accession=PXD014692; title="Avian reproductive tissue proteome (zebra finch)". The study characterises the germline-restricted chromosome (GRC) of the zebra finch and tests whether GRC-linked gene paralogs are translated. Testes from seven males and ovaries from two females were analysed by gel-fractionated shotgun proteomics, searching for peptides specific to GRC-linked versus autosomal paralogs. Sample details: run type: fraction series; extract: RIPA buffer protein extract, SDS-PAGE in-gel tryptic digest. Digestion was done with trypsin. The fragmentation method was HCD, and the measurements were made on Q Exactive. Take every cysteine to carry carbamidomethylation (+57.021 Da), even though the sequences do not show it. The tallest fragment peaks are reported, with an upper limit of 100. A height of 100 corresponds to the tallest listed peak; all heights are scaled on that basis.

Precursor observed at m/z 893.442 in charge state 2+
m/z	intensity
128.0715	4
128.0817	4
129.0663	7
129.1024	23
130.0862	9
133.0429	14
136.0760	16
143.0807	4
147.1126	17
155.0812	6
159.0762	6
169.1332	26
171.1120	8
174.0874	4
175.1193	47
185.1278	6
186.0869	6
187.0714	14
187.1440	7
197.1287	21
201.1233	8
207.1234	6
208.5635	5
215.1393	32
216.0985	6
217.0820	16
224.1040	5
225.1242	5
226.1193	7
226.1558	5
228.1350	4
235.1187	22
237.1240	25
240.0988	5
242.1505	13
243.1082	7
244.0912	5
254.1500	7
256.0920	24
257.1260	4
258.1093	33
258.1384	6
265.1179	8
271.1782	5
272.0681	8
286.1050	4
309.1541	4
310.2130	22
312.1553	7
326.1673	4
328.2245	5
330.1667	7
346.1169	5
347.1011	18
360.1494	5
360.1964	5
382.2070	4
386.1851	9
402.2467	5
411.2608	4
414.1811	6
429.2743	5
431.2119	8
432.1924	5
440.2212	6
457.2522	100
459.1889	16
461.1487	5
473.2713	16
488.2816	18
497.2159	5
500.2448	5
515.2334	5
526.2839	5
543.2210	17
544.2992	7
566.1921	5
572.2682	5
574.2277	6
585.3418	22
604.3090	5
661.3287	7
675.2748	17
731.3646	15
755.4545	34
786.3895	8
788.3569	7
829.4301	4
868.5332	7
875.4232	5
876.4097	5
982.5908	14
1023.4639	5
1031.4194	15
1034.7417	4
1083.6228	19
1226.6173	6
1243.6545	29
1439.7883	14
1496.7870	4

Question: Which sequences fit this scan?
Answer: [+42.0106]-SCGPVCTNLGLKPGQR
Confidence: 99%

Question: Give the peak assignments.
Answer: 133.04 is Imm-C(cam), 175.12 is y1, 254.15 is GPV internal, 272.07 is b2-H2O, 347.10 is b3, 360.20 is y3, 414.18 is CGPV internal, 440.22 is y4-NH3, 457.25 is y4, 543.22 is b5, 585.34 is y5, 755.45 is y7, 868.53 is y8, 982.59 is y9, 1031.42 is b9, 1083.62 is y10, 1226.62 is y11-NH3, 1243.65 is y11, 1439.79 is y13, 1496.79 is y14

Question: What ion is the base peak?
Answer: m/z 457.2522 is due to y4, that is, the last 4 residues (PGQR), charge 1+.

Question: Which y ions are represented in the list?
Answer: y1, y3, y4, y5, y7, y8, y9, y10, y11, y13 and y14.